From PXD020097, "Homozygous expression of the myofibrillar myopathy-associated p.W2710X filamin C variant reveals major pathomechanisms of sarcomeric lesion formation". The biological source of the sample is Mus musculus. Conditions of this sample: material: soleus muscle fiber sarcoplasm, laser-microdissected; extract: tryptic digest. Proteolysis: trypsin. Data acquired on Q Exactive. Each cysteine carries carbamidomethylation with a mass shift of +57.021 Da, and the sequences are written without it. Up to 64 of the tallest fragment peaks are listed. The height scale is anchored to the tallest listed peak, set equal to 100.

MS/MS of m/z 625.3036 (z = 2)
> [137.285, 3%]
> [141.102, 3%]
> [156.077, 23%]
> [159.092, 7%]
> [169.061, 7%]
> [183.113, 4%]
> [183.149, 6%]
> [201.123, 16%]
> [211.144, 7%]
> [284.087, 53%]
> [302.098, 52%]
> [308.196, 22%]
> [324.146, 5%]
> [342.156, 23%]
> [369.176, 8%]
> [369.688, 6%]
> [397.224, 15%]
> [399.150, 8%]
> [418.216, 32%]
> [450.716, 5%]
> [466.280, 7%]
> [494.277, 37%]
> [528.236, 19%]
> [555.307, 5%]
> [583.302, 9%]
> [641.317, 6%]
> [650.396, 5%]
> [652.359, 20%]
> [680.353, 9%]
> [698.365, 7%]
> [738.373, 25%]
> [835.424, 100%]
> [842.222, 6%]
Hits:
  EGDLPPLWWH	99%
PTMs: none; Formula: C61H80N14O15; Error: -0.1 ppm; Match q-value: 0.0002; Species: Mus musculus; Order not fixed by the main ion series: E1-D3
Explained peaks:
- y6, 835.424
- b3-18, 284.087
- b3, 302.098
- internal PPLW, 494.277
- y6^2, 418.216
- y5, 738.373
- y2, 342.156
- y1, 156.077
- internal LPP, 308.196
- y3, 528.236
- internal PLW, 397.224
- internal PPLWW, 680.353
- internal PLWW, 583.302
- b2-18, 169.061
- internal LP, 211.144
- imm(W), 159.092
- y5^2, 369.688
- internal LP-28, 183.149
- y4, 641.317
- y2-18, 324.146